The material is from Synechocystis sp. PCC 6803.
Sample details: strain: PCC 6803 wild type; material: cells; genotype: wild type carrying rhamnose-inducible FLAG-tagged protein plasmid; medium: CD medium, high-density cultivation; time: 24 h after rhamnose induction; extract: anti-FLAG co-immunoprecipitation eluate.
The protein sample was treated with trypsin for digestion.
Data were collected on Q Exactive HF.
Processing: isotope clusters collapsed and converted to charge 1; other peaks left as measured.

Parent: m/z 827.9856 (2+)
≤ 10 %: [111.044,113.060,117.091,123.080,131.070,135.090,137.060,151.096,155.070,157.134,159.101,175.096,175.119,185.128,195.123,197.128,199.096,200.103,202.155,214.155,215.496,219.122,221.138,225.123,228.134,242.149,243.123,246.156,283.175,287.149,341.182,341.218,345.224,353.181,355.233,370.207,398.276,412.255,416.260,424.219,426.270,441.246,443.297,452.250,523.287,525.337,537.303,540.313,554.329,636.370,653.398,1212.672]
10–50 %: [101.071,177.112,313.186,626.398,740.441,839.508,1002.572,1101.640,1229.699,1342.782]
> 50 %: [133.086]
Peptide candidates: {"IAQLQVYVNPIAVAR": "very high"}
PTMs: none
Formula: C76H127N21O20
Precursor mass error: +0.0 ppm
Explained intensity: 59%
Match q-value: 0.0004
Observed mass: 1653.957 Da
What each peak is: immonium Q = 101.071; a2 = 157.134; y1 = 175.119; b2 = 185.128; int AQ = 200.103; int QL-CO = 214.155; int QV = 228.134; int QL = 242.149; y2 = 246.156; b3 = 313.186; int LQV = 341.218; y3 = 345.224; int IAVA = 355.233; int QLQ = 370.207; a4 = 398.276; y4 = 416.260; b4 = 426.270; int AQLQ = 441.246; b5-NH3 = 537.303; b5 = 554.329; y6 = 626.398; b6-NH3 = 636.370; b6 = 653.398; y7 = 740.441; y8 = 839.508; y9 = 1002.572; y10 = 1101.640; y11-NH3 = 1212.672; y11 = 1229.699; y12 = 1342.782